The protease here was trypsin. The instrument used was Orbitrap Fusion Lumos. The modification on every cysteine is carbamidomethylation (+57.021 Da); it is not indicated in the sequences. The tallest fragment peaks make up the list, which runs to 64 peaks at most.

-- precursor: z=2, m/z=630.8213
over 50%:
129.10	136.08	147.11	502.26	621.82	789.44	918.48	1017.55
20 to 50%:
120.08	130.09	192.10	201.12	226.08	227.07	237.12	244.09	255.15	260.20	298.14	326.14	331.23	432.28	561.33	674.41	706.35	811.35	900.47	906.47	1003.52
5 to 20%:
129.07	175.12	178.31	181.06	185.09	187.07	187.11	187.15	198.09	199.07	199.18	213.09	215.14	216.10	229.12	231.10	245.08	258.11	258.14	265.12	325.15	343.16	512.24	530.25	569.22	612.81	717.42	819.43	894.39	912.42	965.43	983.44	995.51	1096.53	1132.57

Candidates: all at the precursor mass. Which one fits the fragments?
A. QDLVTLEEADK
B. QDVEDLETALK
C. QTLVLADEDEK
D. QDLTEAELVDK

Answer B: QDVEDLETALK. How many b and y ions match? 4 for A, 12 for B, 2 for C and 4 for D.

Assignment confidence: 99%
Assignments: 918.48 = y8, 621.82 = parent-H2O++, 789.44 = y7, 147.11 = y1, 129.10 = y1-H2O, 1017.55 = y9, 244.09 = b2, 674.41 = y6, 561.33 = y5, 432.28 = y4, 227.07 = b2-NH3, 900.47 = y8-H2O, 226.08 = b2-H2O, 260.20 = y2, 130.09 = y1-NH3, 811.35 = b7-H2O, 326.14 = b3-NH3, 331.23 = y3, 201.12 = int. VE-CO, 1132.57 = y10, 569.22 = b5-H2O, 983.44 = b9-H2O, 229.12 = int. VE, 216.10 = a2, 245.08 = int. ED, 213.09 = int. ET-H2O, 325.15 = b3-H2O, 343.16 = b3, 231.10 = int. ET